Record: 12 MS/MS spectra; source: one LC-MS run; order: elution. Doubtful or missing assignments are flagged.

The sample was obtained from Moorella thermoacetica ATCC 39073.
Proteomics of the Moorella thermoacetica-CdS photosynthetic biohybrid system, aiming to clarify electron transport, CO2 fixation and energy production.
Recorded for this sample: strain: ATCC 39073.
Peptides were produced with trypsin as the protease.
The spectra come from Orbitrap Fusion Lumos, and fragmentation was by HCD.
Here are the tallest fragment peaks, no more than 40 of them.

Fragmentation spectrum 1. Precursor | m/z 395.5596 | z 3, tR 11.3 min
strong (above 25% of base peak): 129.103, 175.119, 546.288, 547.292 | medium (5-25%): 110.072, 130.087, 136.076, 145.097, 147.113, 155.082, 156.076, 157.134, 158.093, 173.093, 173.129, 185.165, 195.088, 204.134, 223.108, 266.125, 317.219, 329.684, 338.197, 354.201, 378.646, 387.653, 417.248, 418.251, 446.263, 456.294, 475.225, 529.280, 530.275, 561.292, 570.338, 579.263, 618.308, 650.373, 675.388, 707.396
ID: VIAGHHGGLPAR, 70%
Peak labels:
imm(H)	110.072
y1-NH3	158.093
y1	175.119
a2	185.165
internal AGH	266.125
y7^2	354.201
y4	456.294
y6	570.338
y7	707.396

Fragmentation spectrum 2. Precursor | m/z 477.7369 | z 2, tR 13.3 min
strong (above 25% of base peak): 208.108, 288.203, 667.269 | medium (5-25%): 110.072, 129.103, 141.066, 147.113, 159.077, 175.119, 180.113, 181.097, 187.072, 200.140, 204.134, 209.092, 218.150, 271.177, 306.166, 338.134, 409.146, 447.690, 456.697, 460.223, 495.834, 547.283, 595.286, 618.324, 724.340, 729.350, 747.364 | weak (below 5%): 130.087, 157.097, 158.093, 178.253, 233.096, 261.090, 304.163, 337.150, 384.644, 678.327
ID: QPE(-h2o)ASGDIR, 60%
Peak labels:
internal AS-H2O	141.066
y1-NH3	158.093
internal AS	159.077
y1	175.119
b2-H2O	208.108
b2-NH3	209.092
y2-NH3	271.177
y2	288.203
b3	337.150
y5	547.283
y6	618.324
b7	667.269
y7	729.350

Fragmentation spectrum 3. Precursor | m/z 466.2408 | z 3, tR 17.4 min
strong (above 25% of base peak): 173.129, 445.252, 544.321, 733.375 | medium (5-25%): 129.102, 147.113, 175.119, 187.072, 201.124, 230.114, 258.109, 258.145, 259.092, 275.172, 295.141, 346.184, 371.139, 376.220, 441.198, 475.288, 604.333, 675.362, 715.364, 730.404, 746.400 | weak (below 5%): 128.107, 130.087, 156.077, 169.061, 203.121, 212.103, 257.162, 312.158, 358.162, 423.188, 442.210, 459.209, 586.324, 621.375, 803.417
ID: GAHGTSHQYVALR, 40%
Peak labels:
y1	175.119
y5	621.375

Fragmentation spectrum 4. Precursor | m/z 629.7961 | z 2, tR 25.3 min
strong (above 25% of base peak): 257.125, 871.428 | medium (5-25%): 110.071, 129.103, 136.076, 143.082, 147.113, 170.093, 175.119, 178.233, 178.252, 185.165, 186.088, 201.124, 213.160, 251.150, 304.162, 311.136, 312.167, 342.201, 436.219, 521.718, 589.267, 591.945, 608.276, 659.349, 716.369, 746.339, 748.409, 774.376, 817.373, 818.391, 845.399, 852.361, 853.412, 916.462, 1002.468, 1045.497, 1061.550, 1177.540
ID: AANMPN(deam)ENIQR, 95%
Precursor mass error: +0.4 ppm
Intensity explained: 47%
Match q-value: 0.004
Residues the ladder does not order: E7-Q10
Peak labels:
b2	143.082
y1	175.119
internal AN	186.088
b3	257.125
y7^2	436.219
y5	659.349
y6	774.376
y7-H2O	853.412
y7	871.428
y8	1002.468

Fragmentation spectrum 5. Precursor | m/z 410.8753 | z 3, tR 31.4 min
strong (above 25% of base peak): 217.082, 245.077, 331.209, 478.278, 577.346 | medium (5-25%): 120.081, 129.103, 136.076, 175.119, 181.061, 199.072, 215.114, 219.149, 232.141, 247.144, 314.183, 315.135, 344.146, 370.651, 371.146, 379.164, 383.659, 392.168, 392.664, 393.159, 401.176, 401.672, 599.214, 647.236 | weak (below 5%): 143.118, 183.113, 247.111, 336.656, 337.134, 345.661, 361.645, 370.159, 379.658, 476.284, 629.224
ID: PEDYLHTVTR, 30%
Peak labels:
imm(Y)	136.076
y1	175.119
y4	476.284

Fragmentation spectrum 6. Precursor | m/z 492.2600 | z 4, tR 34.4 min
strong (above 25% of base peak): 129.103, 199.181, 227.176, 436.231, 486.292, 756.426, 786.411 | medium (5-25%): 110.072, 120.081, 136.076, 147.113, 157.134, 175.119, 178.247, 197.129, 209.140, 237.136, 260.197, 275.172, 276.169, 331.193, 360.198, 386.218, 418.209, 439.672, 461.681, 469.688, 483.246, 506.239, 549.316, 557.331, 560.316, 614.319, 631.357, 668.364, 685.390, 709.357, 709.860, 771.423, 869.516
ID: HVAAGIS(-h2o)ASEFKPEGQVTR, 15%; alternatively HVAAGISAS(-h2o)EFKPEGQVTR, 15%; alternatively HVAAGISASE(-h2o)FKPEGQVTR, 10%
Localization is not certain.
Peak labels for the leading candidate:
imm(H)	110.072
imm(F)	120.081
y1	175.119
a2	209.140
b2	237.136
y2	276.169
b5	436.231
b6	549.316
y5	560.316
y13^2	709.357
y13^2 M+1	709.860
y7	786.411

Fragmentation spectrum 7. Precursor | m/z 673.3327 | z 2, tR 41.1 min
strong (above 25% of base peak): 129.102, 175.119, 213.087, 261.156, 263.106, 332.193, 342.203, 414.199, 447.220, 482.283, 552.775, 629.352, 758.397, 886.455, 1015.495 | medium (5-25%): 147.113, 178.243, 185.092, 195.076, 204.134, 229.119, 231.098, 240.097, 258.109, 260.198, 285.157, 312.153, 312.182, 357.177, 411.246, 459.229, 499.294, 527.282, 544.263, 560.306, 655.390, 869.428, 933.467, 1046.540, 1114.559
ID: ETVEQEFAVHR as its M+1 isotope, 99%
Intensity explained: 38%
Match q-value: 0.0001
Residues the ladder does not order: E1-T2, V9-H10
Peak labels:
y1	175.119
b2-H2O	213.087
b2	231.098
b3-H2O	312.153
internal VEQ	357.177
y3	411.246
y4	482.283
y5	629.352
y6	758.397
y7-NH3	869.428
y7	886.455
y8	1015.495
y9	1114.559

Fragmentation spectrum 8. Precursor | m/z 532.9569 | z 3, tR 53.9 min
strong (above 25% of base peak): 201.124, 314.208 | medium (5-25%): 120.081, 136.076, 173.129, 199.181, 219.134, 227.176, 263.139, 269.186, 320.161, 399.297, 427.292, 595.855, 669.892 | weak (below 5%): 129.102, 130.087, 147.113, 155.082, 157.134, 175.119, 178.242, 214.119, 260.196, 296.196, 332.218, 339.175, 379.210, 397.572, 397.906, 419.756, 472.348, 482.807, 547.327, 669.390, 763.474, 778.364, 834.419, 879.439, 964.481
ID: EEFPEVIRPVQPR as its M+1 isotope, 80%; alternatively LQHYYQYQVILK as its M+1 isotope, 5%
The fragments do not clearly separate these candidates.
Peak labels for the leading candidate:
imm(F)	120.081
y1	175.119
y10^3	397.572
y10^3 M+1	397.906
y8^2	482.807
y9^2	547.327
y10^2	595.855
y11^2	669.390
y11^2 M+1	669.892

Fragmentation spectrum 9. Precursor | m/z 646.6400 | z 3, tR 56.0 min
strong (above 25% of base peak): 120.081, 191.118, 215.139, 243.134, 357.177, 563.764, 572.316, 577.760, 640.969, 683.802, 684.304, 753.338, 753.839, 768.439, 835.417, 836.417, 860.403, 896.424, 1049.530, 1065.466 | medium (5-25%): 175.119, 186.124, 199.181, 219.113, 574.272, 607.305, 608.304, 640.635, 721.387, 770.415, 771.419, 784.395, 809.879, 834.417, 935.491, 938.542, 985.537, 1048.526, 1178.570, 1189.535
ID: FATLAVQAGQEPDPATGAR with a calcium ion in place of two protons (+37.947 Da) (unlocalised), 40%
Peak labels:
imm(F)	120.081
y1	175.119
a2	191.118
b2	219.113
y6	572.316
precursor-H2O^3	640.635
precursor-NH3^3	640.969
y15^2	753.338
y15^2 M+1	753.839
y8	784.395
y16^2	809.879
y17^2	860.403

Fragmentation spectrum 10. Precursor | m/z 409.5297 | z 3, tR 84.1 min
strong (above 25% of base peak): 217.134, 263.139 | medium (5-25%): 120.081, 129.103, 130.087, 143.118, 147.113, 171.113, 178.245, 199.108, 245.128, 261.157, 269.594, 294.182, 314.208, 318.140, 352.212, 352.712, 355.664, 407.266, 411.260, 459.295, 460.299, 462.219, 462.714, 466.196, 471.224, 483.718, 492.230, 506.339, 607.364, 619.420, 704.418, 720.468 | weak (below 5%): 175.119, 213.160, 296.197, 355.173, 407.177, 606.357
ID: DGIVDLAPFNK and a calcium ion in place of two protons (+37.947 Da), position not fixed by the fragments, 40%
Peak labels:
imm(F)	120.081
y1-H2O	129.103
y1-NH3	130.087
y1	147.113
y2	261.157
y8-H2O^2	462.219
y8-NH3^2	462.714
y8^2	471.224

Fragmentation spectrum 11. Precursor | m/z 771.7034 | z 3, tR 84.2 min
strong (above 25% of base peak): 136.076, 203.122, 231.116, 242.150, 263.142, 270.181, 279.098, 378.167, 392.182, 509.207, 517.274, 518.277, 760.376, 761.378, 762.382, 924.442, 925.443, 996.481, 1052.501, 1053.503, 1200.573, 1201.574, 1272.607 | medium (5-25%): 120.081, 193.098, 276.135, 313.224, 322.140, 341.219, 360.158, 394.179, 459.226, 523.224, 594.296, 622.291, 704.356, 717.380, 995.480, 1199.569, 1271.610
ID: none found

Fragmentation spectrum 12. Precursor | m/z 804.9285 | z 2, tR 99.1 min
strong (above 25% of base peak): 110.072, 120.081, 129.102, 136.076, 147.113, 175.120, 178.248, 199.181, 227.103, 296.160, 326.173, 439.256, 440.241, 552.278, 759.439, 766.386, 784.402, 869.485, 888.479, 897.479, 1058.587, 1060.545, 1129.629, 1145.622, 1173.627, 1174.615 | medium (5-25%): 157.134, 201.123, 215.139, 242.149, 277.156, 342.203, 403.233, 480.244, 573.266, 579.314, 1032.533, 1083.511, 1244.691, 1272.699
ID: RDNTPVTIYLVNGF, 70%
Peak labels:
imm(F)	120.081
imm(Y)	136.076
b8-H2O^2	440.241
b7-H2O	766.386
b7	784.402
a8	869.485
b8	897.479
b9	1060.545
b10	1173.627
b11	1272.699